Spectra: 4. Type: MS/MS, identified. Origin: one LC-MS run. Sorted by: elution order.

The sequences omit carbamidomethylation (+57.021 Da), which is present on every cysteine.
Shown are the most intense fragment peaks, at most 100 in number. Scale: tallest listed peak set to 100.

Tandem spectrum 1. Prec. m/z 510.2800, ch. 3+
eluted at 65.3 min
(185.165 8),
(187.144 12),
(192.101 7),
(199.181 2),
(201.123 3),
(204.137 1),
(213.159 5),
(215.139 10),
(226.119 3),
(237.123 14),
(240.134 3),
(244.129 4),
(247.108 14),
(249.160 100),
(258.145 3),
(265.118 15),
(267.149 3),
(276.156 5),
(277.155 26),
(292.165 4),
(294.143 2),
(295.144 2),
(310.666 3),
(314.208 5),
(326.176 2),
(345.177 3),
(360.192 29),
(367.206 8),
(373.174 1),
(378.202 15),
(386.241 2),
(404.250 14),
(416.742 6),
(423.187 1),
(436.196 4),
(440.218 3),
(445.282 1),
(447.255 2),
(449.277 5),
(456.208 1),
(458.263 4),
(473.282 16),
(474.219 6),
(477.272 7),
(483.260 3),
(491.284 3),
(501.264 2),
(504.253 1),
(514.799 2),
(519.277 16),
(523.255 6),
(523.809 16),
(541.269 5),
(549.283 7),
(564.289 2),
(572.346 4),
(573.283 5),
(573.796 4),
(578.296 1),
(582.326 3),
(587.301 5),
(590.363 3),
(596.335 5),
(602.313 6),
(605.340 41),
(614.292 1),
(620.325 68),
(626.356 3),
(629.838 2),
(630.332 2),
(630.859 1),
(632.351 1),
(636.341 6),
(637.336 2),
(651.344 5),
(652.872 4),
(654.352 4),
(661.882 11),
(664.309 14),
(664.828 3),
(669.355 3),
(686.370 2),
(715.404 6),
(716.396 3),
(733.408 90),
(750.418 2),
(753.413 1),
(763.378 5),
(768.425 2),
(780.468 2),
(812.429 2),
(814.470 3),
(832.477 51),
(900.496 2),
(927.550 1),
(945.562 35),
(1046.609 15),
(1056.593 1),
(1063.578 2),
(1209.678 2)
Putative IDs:
* [Carbamyl]-YLYTLVITDKEK 99%
Matched peaks: internal-LV-CO (185.165); internal-TL-CO (187.144); internal-LV (213.159); internal-TL (215.139); internal-YT-CO (237.123); internal-DK (244.129); internal-YT-H2O (247.108); internal-LY-CO (249.160); y2-H2O (258.145); internal-YT (265.118); y2 (276.156); internal-LY (277.155); a2 (292.165); y5++ (310.666); internal-TLV (314.208); internal-TDK (345.177); internal-LYT-H2O (360.192); y6++ (367.206); internal-DKE (373.174); internal-LYT (378.202); y3-H2O (386.241); y3 (404.250); y7++ (416.742); internal-ITDK (458.263); y8++ (473.282); internal-TDKE (474.219); internal-YTLV (477.272); internal-LYTL (491.284); y4-H2O (501.264); y9-H2O++ (514.799); y4 (519.277); y9++ (523.809); y10-H2O++ (596.335); y5-H2O (602.313); y10++ (605.340); y5 (620.325); y11-H2O++ (652.872); y11++ (661.882); y6-H2O (715.404); y6 (733.408); y7-H2O (814.470); y7 (832.477); y8-H2O (927.550); y8 (945.562); y9 (1046.609); y10 (1209.678)

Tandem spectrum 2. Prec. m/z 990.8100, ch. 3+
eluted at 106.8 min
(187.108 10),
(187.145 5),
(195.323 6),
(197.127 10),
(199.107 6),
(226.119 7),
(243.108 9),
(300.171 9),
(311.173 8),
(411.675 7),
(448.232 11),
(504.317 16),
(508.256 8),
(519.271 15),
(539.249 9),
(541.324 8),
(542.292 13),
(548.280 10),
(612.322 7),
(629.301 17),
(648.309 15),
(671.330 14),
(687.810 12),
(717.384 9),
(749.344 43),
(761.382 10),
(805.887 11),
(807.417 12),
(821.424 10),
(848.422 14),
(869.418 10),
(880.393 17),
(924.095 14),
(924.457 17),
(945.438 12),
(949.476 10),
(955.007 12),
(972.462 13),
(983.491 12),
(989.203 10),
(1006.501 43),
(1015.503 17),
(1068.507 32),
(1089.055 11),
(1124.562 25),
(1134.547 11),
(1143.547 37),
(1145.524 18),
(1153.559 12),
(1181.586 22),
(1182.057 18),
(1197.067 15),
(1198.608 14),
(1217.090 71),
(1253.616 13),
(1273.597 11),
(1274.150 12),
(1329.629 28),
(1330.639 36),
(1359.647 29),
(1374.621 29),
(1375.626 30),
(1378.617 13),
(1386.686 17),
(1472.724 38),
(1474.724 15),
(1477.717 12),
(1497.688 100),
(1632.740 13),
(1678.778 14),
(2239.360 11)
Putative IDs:
* GKDYFLTISGNYLPSCFGTSLEALCR via the M+1 peak 90%
Matched peaks: y3 (448.232); y4 (519.271); internal-DYFL (539.249); y5 (648.309); b12-H2O++ (671.330); y13++ (749.344); y14++ (805.887); b7-H2O (807.417); y7 (848.422); y8 (949.476); y9 (1006.501); y10 (1153.559); b22-H2O++ (1217.090); y22++ (1253.616); b12 (1359.647); b13 (1472.724); y13 (1497.688)

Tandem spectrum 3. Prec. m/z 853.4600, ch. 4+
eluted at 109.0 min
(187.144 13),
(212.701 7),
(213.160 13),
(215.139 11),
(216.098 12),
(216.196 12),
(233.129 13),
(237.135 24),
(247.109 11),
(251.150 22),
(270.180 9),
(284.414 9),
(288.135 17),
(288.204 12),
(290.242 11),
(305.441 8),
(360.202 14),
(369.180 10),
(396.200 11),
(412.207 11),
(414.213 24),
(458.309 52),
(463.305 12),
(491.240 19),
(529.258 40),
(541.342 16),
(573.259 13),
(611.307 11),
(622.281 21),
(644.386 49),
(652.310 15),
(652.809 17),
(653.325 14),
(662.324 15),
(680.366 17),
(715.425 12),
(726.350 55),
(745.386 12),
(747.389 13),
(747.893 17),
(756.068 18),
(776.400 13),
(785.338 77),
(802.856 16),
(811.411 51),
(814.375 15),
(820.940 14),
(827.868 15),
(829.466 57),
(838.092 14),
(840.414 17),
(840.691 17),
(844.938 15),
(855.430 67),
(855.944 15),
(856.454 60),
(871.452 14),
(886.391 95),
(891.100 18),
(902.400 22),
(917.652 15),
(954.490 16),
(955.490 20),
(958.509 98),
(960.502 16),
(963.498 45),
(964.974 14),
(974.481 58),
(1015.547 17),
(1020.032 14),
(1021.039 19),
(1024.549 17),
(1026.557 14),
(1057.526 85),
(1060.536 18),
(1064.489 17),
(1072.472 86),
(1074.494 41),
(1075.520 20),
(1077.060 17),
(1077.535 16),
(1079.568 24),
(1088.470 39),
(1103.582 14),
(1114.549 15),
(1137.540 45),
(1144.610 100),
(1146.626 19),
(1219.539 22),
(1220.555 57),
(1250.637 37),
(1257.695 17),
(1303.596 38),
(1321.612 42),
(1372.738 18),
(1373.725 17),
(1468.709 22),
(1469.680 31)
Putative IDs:
* HVILGTQQFKPNEFASQINLSVENAWGILR via the M+1 peak 85%
* something unlisted 15%
Matched peaks: b2 (237.135); y2 (288.204); y4 (458.309); b4 (463.305); y5 (644.386); b18+++ (680.366); y6 (715.425); b20+++ (756.068); y7 (829.466); b15++ (855.944); b15++ iso1 (856.454); b17-H2O++ (954.490); y8 (958.509); b17++ (963.498); b18++ (1020.032); b9 (1024.549); b19++ (1077.060); y10 (1144.610); y11 (1257.695)

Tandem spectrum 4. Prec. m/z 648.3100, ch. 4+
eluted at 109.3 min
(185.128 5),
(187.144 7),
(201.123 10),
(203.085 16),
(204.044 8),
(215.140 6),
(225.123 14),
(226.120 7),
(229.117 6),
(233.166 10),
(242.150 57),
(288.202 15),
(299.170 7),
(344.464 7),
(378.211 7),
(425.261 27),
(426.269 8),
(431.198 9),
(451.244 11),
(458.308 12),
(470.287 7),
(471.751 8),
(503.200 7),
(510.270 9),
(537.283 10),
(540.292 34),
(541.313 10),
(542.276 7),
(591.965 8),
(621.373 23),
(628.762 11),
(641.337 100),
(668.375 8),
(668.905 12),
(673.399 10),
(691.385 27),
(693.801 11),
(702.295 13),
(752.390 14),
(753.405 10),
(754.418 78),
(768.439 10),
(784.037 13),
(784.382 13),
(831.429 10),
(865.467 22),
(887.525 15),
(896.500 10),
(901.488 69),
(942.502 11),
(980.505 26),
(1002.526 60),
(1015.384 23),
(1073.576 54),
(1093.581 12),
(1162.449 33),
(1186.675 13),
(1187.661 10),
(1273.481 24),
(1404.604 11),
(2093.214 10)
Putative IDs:
* LQEGYDHSYYFIATFITDHIR via the M+1 peak 90%
Matched peaks: internal-IA (185.128); internal-IT-CO (187.144); internal-IT (215.140); b2-NH3 (225.123); b2 (242.150); y2 (288.202); y3 (425.261); y7++ (451.244); y9++ (537.283); y4 (540.292); b10++ (628.762); y5 (641.337); b11++ (702.295); y6 (754.418); y7 (901.488); y8 (1002.526); y9 (1073.576); y10 (1186.675)

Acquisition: Source organism: Homo sapiens. Recorded for this sample: strain: U87 glioma cell line; genotype: EGFRvIII mutant; extract: phosphotyrosine immunoprecipitation. The digestion used trypsin. Ions fragmented via HCD.